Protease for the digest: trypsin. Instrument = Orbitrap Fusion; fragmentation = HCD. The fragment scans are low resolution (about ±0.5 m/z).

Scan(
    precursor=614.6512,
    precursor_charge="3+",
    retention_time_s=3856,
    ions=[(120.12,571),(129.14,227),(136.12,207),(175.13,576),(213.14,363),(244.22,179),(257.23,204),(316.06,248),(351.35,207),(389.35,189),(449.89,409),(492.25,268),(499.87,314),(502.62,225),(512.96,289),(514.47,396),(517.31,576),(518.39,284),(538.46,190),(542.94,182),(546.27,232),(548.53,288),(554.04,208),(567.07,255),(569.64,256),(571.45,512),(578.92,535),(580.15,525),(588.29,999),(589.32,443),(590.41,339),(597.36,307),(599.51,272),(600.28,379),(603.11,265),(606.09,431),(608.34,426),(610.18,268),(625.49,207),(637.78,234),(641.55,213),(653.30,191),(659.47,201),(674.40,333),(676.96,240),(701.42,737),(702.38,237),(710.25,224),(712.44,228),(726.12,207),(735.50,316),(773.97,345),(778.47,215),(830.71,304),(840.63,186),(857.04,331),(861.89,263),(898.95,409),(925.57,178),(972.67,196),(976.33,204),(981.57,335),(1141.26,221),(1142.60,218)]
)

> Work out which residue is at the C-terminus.
Arginine, symbol R.

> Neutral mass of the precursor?
1840.932 Da, where the mass equals 3 times (m/z − 1.00728).

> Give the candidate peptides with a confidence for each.
IEREYSFSEIAQLTR - almost certain

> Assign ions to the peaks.
120.12: F immonium, 136.12: Y immonium, 175.13: y1, 351.35: y6²⁺, 389.35: y3, 517.31: y4, 571.45: b9²⁺, 588.29: y5, 589.32: y5+i, 701.42: y6, 702.38: y6+i, 778.47: b6, 925.57: b7

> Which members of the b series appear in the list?
b6, b7 and b9.

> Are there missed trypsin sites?
The enzyme failed to cut after R3, giving a count of 1.